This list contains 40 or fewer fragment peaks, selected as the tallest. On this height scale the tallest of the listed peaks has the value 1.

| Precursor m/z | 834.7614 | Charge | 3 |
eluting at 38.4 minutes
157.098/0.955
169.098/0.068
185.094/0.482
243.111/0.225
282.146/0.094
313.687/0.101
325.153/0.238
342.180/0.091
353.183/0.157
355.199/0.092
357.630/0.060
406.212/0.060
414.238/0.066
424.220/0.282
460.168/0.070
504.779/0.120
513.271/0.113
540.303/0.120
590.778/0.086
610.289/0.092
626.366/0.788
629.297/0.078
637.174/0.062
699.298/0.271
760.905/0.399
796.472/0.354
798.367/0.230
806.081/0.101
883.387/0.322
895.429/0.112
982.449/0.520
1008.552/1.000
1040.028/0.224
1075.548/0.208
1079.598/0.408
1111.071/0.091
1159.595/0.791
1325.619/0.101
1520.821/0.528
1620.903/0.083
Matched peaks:
| m/z | ion |
|---|---|
| 626.37 | y5 |
| 313.69 | y5 2+ |
| 796.47 | y7 +GI |
| 1008.55 | y9 +PD |
| 504.78 | y9 2+ |
| 1079.60 | y10 +A |
| 540.30 | y10 2+ |
| 1520.82 | y15 |
| 760.91 | y15 2+ |
| 1040.03 | y21 2+ |
| 1075.55 | y22 2+ +A |
| 1111.07 | y23 2+ +A |
| 1159.60 | y24 2+ +P |
| 185.09 | b2 +SP |
| 282.15 | b3 +P |
| 353.18 | b4 +A |
| 424.22 | b5 +A |
| 883.39 | b10 |
| 982.45 | b11 +V |
| 406.21 | b5-H2O |
| 157.10 | a2 |
| 169.10 | PA internal |
| 513.27 | PTSGVA internal |
Call: SPPAASADADVPTSGVAPDGIPERPK
Certainty: 0.90
Runners-up: nothing close
Molecular formula: C107H172N30O39; Calculated monoisotopic mass: 2501.2398 Da; Precursor mass error: +9.0 ppm; Explained intensity: 80%; Bond coverage: 10 of 25; Protein: Protein KRBA1 (KRBA1, A5PL33); Residues: 975-1000; Organism: Homo sapiens; Observed mass: 2501.262 Da; Stretches of unproven order: S1-P2, S6-D10, P12-V16, P18-D19, G20-I21, P22-K26

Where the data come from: Source organism: Homo sapiens. The fragmentation method was HCD.